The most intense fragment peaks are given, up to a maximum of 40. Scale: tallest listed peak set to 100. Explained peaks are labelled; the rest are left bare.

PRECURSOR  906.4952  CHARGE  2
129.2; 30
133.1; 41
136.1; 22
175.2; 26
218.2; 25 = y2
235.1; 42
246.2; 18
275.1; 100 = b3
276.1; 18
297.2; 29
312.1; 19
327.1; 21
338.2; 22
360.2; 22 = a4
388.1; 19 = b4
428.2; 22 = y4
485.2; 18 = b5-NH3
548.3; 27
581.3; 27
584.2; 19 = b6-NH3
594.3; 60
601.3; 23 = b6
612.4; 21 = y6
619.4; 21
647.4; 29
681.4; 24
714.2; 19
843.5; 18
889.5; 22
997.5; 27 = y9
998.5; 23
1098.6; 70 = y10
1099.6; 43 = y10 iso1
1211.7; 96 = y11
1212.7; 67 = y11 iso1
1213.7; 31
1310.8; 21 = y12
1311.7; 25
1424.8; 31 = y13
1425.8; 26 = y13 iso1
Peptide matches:
1. GGC[Carbamidomethyl]INVLTTQRPSPLAK | 99%
Modified residues: carbamidomethylation on C3
Monoisotopic mass: 1810.9724 Da
Precursor mass error: +1.9 ppm
Precursor neutral mass: 1810.976 Da
Order not fixed by the main ion series: G1-C3, T9-R11, P12-S13, P14-L15, A16-K17

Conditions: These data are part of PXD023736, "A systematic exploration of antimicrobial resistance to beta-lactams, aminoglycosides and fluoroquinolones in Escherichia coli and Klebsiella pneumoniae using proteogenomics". Taxonomy: Escherichia coli. Sample conditions: material: cell pellet; medium: Mueller-Hinton II broth; time: overnight culture. The digesting enzyme was trypsin. Spectra were acquired by HCD fragmentation; the instrument was Orbitrap Fusion Lumos. The fragment scans are low resolution (about ±0.5 m/z).